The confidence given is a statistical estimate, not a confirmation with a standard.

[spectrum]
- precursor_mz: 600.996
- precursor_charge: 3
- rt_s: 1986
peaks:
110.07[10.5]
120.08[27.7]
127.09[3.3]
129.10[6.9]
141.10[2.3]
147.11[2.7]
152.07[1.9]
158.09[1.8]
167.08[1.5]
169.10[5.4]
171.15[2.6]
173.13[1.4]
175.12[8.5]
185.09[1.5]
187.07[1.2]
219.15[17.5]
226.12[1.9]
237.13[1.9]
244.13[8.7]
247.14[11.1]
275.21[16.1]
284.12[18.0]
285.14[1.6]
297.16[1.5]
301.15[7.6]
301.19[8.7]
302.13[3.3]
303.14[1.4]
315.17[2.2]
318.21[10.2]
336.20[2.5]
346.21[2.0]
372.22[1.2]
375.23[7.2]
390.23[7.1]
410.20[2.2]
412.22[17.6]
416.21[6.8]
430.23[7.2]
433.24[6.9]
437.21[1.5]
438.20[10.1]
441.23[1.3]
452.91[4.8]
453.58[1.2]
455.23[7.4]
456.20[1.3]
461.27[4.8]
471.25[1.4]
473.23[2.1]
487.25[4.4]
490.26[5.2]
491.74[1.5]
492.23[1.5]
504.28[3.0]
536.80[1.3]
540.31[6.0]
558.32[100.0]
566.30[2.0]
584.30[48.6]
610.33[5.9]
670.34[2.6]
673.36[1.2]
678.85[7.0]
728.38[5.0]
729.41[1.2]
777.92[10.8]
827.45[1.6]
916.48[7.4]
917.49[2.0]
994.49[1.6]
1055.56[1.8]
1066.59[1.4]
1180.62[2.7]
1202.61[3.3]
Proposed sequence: FVVVHFRPTLDDISR [very strong, 99%]
Modifications: none | Elemental formula: C83H129N23O22 | Calculated monoisotopic mass: 1799.9683 Da | Protein match: Heme-binding protein (JK351_12795, A0A8T5CGM3) | Residues: 70-84 | Peptide ends: one end was not made by the enzyme | Order not fixed by the main ion series: P8-D11, I13-S14
Peak annotations: 110.07: Imm-H; 120.08: Imm-F; 158.09: y1-NH3; 175.12: y1; 219.15: a2; 247.14: b2; 318.21: a3; 336.20: VVH internal; 346.21: b3; 375.23: y3; 441.23: HFR internal; 473.23: y4-NH3; 490.26: y4; 536.80: y9^2; 610.33: y10^2; 670.34: y11-NH3^2; 678.85: y11^2; 728.38: y12^2; 729.41: b6; 777.92: y13^2; 827.45: y14^2; 916.48: y8; 1055.56: y9-NH3; 1066.59: b9-NH3; 1202.61: y10-NH3

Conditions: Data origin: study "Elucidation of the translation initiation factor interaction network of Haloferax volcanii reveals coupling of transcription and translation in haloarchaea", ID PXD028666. The sample was prepared from Haloferax volcanii. Nickel-chelating Sepharose affinity eluates dialyzed, trypsin digested, C18 desalted; nanoLC on 50 cm C18 column, Orbitrap Velos Pro, data-dependent CID or HCD MS/MS; Proteome Discoverer SEQUEST search. Sample conditions: material: cytoplasmic extract, nickel affinity eluate; extract: His6-tag co-affinity isolation, tryptic digest. Digestion enzyme: trypsin. Fragmentation was carried out by HCD, with LTQ Orbitrap Velos as the instrument.